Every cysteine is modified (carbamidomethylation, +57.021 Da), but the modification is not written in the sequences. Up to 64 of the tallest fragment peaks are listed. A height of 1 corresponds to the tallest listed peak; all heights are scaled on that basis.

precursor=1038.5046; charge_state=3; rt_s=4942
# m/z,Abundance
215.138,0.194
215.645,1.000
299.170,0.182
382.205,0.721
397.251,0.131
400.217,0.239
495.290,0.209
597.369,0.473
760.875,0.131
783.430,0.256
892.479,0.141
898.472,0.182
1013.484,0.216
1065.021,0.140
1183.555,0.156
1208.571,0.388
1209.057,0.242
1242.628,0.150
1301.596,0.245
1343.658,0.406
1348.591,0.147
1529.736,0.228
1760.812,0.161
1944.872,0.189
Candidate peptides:
* GQITINAGDDAINATEWTTKDDADLSHLK [90%]
Calculated monoisotopic mass: 3112.4949 Da; Mass error: -0.9 ppm; Matched intensity: 60%; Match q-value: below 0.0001; From protein: Carbohydrate-binding domain-containing protein (IGS65_007965, A0AAX1K1I4); Precursor neutral mass: 3112.492 Da
Ion assignments: 397.25: y3 +HLK, 597.37: y5 +LS, 783.43: y7 +AD, 1013.48: y9 +DD, 1242.63: y11 +TK, 1343.66: y12 +T, 1529.74: y13 +W, 1065.02: y19^2+, 1208.57: y22^2+ +GDD, 299.17: b3 +GQI, 400.22: b4 +T, 382.21: b4-H2O, 495.29: b5-H2O, 215.14: int IT

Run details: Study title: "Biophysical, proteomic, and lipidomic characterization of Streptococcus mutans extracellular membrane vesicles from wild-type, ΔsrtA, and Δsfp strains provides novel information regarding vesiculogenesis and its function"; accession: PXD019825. Sampled organism(s): Streptococcus mutans serotype C. Sample conditions: material: cytoplasmic membrane; medium: Terleckyj defined medium; genotype: srtA deletion. Enzymatic digestion was performed using trypsin. The measurements were made on Q Exactive HF.